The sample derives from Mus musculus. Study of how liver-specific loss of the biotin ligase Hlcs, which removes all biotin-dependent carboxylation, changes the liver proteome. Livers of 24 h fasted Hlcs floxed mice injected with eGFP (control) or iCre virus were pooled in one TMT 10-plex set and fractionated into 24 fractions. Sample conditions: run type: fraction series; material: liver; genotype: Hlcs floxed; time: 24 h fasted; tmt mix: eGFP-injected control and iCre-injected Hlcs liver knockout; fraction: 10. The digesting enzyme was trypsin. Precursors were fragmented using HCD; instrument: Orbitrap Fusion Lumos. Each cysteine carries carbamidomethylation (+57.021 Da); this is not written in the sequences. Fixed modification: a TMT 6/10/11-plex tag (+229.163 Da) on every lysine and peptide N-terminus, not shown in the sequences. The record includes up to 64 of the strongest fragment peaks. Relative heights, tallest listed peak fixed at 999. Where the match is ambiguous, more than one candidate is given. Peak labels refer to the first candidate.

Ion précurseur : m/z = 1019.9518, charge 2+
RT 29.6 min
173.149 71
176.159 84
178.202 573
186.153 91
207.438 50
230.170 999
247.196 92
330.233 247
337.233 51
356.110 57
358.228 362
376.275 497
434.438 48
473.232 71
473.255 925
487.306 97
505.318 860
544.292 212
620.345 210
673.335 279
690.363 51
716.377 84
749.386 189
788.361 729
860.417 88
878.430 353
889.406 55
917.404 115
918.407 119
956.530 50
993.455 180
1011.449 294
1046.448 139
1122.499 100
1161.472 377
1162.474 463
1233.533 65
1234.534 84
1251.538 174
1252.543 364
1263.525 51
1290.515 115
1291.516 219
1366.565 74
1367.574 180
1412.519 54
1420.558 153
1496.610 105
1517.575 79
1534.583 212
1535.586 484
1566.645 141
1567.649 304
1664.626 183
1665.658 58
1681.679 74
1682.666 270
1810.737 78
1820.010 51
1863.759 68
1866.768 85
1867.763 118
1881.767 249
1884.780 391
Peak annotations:
376.28: y1
505.32: y2
620.35: y3
749.39: y4
878.43: y5
993.46: y6
1122.50: y7
1251.54: y8
1366.57: y9
1566.65: y11
1681.68: y12
358.23: b1
473.26: b2
544.29: b3
673.34: b4
788.36: b5
917.40: b6
1046.45: b7
1161.47: b8
1290.52: b9
1534.58: b11
487.31: y2-18
860.42: y5-18
1233.53: y8-18
330.23: a1
889.41: a6
230.17: intact tag
918.41: b6 M+1
1162.47: b8 M+1
1234.53: y8-18 M+1
Sequence: QDAEDEEDEEDEK
Probability: 99%
Runners-up: none close
Calculated monoisotopic mass: 2037.8904 Da
Precursor error: -0.7 ppm
Bond coverage: 12 of 12
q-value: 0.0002
From protein: Nuclear migration protein nudC (Nudc, O35685)
Protein's organism: Mus musculus
Neutral mass: 2037.889 Da
Order not shown by the fragments: none